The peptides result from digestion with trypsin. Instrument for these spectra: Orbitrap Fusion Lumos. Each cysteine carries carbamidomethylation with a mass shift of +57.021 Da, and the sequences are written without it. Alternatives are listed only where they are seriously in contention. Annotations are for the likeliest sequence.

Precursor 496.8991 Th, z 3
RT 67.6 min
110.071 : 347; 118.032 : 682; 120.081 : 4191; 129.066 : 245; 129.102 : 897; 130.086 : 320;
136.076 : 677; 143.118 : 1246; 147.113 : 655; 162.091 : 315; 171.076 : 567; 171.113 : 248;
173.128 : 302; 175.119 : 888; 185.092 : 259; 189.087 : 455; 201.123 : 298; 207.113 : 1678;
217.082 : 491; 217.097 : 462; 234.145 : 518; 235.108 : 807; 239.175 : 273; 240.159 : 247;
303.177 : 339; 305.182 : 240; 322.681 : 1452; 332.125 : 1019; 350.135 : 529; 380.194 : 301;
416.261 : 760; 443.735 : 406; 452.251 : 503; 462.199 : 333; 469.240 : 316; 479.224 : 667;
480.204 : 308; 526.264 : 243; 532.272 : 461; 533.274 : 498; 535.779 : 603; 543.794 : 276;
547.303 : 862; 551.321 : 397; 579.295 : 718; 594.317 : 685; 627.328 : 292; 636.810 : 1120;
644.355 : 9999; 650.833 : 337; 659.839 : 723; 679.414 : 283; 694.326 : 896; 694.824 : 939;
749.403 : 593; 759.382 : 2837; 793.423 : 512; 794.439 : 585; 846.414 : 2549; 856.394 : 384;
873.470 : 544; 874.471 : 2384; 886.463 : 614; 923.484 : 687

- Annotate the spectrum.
  147.113 is y1; 234.145 is y2; 305.182 is y3; 452.251 is y4; 551.321 is y5; 679.414 is y6; 794.439 is y7; 923.484 is y8; 535.779 is y9 2+; 579.295 is y10 2+; 636.810 is y11 2+; 694.326 is y12 2+; 217.082 is b2; 129.102 is y1-H2O; 130.086 is y1-NH3; 189.087 is a2; 332.125 is int DSF-H2O; 350.135 is int DSF; 120.081 is Imm-F; 694.824 is y12 2+ M+1

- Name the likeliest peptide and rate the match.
  TDDSFEDKVFASK, 0.99